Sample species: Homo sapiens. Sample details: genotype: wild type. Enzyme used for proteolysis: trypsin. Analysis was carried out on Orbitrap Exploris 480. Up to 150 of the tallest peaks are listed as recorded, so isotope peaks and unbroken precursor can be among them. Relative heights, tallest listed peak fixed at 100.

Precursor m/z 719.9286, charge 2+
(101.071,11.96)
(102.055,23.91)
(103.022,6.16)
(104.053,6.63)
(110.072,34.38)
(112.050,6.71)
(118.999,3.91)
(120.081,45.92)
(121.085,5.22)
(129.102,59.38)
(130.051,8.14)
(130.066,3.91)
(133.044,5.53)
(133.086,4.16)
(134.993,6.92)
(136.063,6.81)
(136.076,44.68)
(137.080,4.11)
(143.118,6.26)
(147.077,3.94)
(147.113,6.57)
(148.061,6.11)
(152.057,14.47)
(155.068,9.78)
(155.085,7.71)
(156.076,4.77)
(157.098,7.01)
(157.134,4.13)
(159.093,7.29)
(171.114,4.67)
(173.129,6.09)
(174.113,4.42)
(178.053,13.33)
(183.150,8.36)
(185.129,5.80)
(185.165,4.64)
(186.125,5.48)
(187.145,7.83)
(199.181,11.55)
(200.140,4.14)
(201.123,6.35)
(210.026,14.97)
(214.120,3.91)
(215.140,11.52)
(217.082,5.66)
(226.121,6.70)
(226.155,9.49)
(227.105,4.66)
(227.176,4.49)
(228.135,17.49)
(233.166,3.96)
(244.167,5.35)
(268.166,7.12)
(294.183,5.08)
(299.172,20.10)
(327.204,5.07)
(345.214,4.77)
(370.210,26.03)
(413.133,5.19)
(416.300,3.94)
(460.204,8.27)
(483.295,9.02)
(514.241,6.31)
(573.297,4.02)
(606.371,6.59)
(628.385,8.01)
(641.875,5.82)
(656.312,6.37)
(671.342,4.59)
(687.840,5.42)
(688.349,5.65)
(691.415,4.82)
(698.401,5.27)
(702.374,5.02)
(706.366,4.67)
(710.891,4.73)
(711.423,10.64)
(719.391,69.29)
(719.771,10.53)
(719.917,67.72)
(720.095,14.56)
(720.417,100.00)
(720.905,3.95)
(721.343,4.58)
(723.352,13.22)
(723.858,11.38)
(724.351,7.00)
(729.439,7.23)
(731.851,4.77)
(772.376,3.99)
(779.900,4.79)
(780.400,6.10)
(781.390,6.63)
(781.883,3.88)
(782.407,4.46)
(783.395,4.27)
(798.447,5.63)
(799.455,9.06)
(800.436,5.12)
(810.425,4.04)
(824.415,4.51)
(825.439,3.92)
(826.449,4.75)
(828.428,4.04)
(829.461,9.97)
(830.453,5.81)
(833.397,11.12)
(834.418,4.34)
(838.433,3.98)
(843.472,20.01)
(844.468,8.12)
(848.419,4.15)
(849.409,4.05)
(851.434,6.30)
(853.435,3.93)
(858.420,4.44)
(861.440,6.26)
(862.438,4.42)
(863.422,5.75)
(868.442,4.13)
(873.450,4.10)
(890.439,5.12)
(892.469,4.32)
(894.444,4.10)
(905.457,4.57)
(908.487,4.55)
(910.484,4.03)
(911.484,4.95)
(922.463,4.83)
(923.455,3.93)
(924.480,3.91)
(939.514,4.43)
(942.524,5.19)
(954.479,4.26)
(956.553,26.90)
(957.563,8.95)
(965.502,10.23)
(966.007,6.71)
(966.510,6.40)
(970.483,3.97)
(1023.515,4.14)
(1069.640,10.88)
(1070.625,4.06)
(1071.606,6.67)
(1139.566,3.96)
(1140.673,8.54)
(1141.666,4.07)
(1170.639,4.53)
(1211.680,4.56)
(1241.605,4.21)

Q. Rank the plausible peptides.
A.
- [Carbamyl]-IAAAILNTPDLRK, probability 90%

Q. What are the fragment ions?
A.
129.102,a1
147.113,y1
157.098,b1
200.140,a2
214.120,int. AAA
228.135,b2
299.172,b3
327.204,int. AAAI
370.210,b4
416.300,y3
483.295,b5
628.385,y5
641.875,y12 2+
826.449,y7-NH3
843.472,y7
844.468,y7 isotope
956.553,y8
957.563,y8 isotope
1069.640,y9
1140.673,y10

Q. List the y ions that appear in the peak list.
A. y1, y3, y5, y7, y8, y9, y10 and y12.